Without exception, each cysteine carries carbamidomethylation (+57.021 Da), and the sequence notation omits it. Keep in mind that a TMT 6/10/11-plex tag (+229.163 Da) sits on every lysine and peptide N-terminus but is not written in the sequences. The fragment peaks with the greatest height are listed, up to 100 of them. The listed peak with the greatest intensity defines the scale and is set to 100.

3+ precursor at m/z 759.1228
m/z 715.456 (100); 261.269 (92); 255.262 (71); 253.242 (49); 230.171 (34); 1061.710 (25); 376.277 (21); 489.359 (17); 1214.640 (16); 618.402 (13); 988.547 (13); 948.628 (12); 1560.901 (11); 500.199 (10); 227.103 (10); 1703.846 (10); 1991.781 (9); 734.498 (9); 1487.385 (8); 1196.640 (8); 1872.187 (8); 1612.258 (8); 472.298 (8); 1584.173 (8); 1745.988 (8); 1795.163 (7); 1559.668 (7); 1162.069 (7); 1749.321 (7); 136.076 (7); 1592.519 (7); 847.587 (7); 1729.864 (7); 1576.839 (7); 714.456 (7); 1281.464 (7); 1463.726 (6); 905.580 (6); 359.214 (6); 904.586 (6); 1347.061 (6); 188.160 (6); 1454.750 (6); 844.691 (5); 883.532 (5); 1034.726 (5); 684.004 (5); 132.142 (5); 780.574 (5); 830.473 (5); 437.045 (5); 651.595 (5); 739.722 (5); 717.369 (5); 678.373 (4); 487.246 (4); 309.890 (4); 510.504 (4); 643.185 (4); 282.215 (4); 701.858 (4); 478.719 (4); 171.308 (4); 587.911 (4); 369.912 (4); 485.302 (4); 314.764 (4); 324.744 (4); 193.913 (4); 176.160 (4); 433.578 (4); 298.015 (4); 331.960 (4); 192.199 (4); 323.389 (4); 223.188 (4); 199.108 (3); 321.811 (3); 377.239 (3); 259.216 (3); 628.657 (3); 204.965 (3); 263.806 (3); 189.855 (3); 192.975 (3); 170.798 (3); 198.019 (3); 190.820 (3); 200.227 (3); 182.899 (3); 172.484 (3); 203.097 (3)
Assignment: FKITLPEGTDPELK
Confidence in the match: 0.99
Other contenders: -
Modifications: only the fixed ones
Chemical formula: C97[13C]12H178N19[15N]3O29
Theoretical neutral mass: 2274.3444 Da
Share of listed intensity explained: 34%
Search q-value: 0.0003
Precursor neutral mass: 2274.347 Da
Identified fragments: y1 (376.277); y2 (489.359); y3 (618.402); y4 (715.456); y5 (830.473); y7 (988.547); y9 (1214.640); b1 (377.239); b2 (734.498); b3 (847.587); b4 (948.628); b5 (1061.710); b10 (1560.901); y9-H2O (1196.640); internal PEGTD (500.199); tag ion (230.171)

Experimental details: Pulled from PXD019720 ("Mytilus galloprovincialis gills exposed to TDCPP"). The specimen is from Mytilus galloprovincialis. Protein digestion was performed with trypsin. Which instrument? LTQ Orbitrap Elite.